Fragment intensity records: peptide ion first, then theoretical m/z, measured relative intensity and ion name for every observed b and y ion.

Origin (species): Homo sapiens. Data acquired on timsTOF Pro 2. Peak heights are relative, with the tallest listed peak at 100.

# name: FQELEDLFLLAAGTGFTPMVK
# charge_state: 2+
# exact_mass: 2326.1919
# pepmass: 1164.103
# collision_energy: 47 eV
|| n || ProductMz || intensity (%) || assignment ||
|| 1 || 276.134 || 100 || b2 ||
|| 2 || 575.322 || 81 || y5 ||
|| 3 || 880.460 || 81 || y8 ||
|| 4 || 405.177 || 62 || b3 ||
|| 5 || 474.274 || 55 || y4 ||
|| 6 || 722.391 || 47 || y6 ||
|| 7 || 762.330 || 24 || b6 ||
|| 8 || 779.412 || 19 || y7 ||
|| 9 || 937.481 || 17 || y9 ||
|| 10 || 1008.518 || 17 || y10 ||
|| 11 || 1135.567 || 17 || b9 ||

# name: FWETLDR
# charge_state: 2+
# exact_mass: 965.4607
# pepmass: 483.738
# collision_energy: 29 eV
|| n || ProductMz || intensity (%) || assignment ||
|| 1 || 633.320 || 100 || y5 ||
|| 2 || 504.278 || 39 || y4 ||
|| 3 || 819.400 || 31 || y6 ||
|| 4 || 403.230 || 11 || y3 ||
|| 5 || 334.155 || 10 || b2 ||
|| 6 || 564.245 || 10 || b4 ||
|| 7 || 290.146 || 9 || y2 ||
|| 8 || 463.198 || 2 || b3 ||

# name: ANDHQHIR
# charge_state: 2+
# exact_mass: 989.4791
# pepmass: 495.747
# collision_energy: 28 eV
|| n || ProductMz || intensity (%) || assignment ||
|| 1 || 425.262 || 100 || y3 ||
|| 2 || 805.406 || 97 || y6 ||
|| 3 || 566.232 || 95 || b5 ||
|| 4 || 553.320 || 83 || y4 ||
|| 5 || 919.449 || 67 || y7 ||
|| 6 || 301.114 || 63 || b3 ||
|| 7 || 690.379 || 55 || y5 ||
|| 8 || 438.173 || 38 || b4 ||
|| 9 || 288.203 || 37 || y2 ||
|| 10 || 816.375 || 35 || b7 ||
|| 11 || 703.291 || 20 || b6 ||

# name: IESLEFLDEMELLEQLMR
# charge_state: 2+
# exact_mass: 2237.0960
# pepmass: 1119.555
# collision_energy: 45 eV
|| n || ProductMz || intensity (%) || assignment ||
|| 1 || 547.302 || 100 || y4 ||
|| 2 || 306.159 || 91 || y2 ||
|| 3 || 789.429 || 74 || y6 ||
|| 4 || 1031.555 || 55 || y8 ||
|| 5 || 676.345 || 40 || y5 ||
|| 6 || 719.361 || 37 || b6 ||
|| 7 || 902.513 || 37 || y7 ||
|| 8 || 832.445 || 17 || b7 ||
|| 9 || 572.293 || 15 || b5 ||
|| 10 || 1076.515 || 15 || b9 ||
|| 11 || 1406.665 || 15 || y11 ||

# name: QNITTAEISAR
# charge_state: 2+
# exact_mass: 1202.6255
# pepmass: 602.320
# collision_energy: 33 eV
|| n || ProductMz || intensity (%) || assignment ||
|| 1 || 646.352 || 100 || y6 ||
|| 2 || 243.109 || 94 || b2 ||
|| 3 || 848.447 || 86 || y8 ||
|| 4 || 1075.574 || 83 || y10 ||
|| 5 || 961.531 || 62 || y9 ||
|| 6 || 333.188 || 58 || y3 ||
|| 7 || 575.315 || 39 || y5 ||
|| 8 || 356.193 || 38 || b3 ||
|| 9 || 747.400 || 16 || y7 ||

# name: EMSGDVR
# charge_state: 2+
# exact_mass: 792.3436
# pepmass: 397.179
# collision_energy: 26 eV
|| n || ProductMz || intensity (%) || assignment ||
|| 1 || 533.268 || 100 || y5 ||
|| 2 || 274.187 || 48 || y2 ||
|| 3 || 446.236 || 30 || y4 ||
|| 4 || 389.214 || 15 || y3 ||
|| 5 || 664.308 || 10 || y6 ||
|| 6 || 261.090 || 7 || b2 ||

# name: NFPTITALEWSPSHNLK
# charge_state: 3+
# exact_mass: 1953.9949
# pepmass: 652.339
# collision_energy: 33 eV
|| n || ProductMz || intensity (%) || assignment ||
|| 1 || 484.751 || 100 || y8 2+ ||
|| 2 || 691.857 || 71 || y12 2+ ||
|| 3 || 391.711 || 59 || y7 2+ ||
|| 4 || 748.399 || 54 || y13 2+ ||
|| 5 || 605.814 || 51 || y10 2+ ||
|| 6 || 798.923 || 51 || y14 2+ ||
|| 7 || 847.449 || 46 || y15 2+ ||
|| 8 || 1097.537 || 39 || y9 ||
|| 9 || 695.383 || 38 || y6 ||
|| 10 || 1210.621 || 37 || y10 ||
|| 11 || 641.333 || 30 || y11 2+ ||
|| 12 || 745.388 || 28 || b7 ||
|| 13 || 573.303 || 26 || b5 ||
|| 14 || 598.331 || 25 || y5 ||
|| 15 || 511.299 || 24 || y4 ||
|| 16 || 968.495 || 21 || y8 ||
|| 17 || 374.240 || 20 || y3 ||
|| 18 || 1281.659 || 11 || y11 ||
|| 19 || 782.416 || 10 || y7 ||
|| 20 || 1382.706 || 10 || y12 ||
|| 21 || 549.272 || 9 || y9 2+ ||

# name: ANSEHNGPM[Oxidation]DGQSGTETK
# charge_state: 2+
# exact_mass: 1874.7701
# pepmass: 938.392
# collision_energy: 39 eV
|| n || ProductMz || intensity (%) || assignment ||
|| 1 || 539.221 || 100 || b5 ||
|| 2 || 653.264 || 98 || b6 ||
|| 3 || 248.160 || 81 || y2 ||
|| 4 || 1069.400 || 60 || b10 ||
|| 5 || 622.304 || 23 || y6 ||
|| 6 || 807.384 || 21 || y8 ||

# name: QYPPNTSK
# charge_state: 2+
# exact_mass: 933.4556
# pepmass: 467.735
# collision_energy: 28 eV
|| n || ProductMz || intensity (%) || assignment ||
|| 1 || 643.341 || 100 || y6 ||
|| 2 || 546.288 || 59 || y5 ||
|| 3 || 234.145 || 31 || y2 ||
|| 4 || 335.193 || 26 || y3 ||
|| 5 || 449.235 || 18 || y4 ||
|| 6 || 292.129 || 15 || b2 ||
|| 7 || 806.404 || 14 || y7 ||

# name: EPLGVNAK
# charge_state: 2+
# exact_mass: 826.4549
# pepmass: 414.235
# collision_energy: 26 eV
|| n || ProductMz || intensity (%) || assignment ||
|| 1 || 601.367 || 100 || y6 ||
|| 2 || 488.283 || 88 || y5 ||
|| 3 || 218.150 || 32 || y2 ||
|| 4 || 332.193 || 27 || y3 ||
|| 5 || 431.261 || 24 || y4 ||
|| 6 || 496.277 || 19 || b5 ||

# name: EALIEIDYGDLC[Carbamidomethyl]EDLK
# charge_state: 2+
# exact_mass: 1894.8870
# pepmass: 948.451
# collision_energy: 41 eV
|| n || ProductMz || intensity (%) || assignment ||
|| 1 || 556.298 || 100 || b5 ||
|| 2 || 427.255 || 71 || b4 ||
|| 3 || 201.087 || 68 || b2 ||
|| 4 || 314.171 || 52 || b3 ||
|| 5 || 375.224 || 51 || y3 ||
|| 6 || 949.430 || 46 || y8 ||
|| 7 || 892.408 || 34 || y7 ||
|| 8 || 1112.493 || 33 || y9 ||
|| 9 || 664.297 || 24 || y5 ||
|| 10 || 669.382 || 23 || b6 ||
|| 11 || 777.381 || 19 || y6 ||
|| 12 || 784.409 || 19 || b7 ||
|| 13 || 1469.646 || 19 || y12 ||
|| 14 || 947.472 || 18 || b8 ||
|| 15 || 1340.604 || 9 || y11 ||
|| 16 || 1227.520 || 8 || y10 ||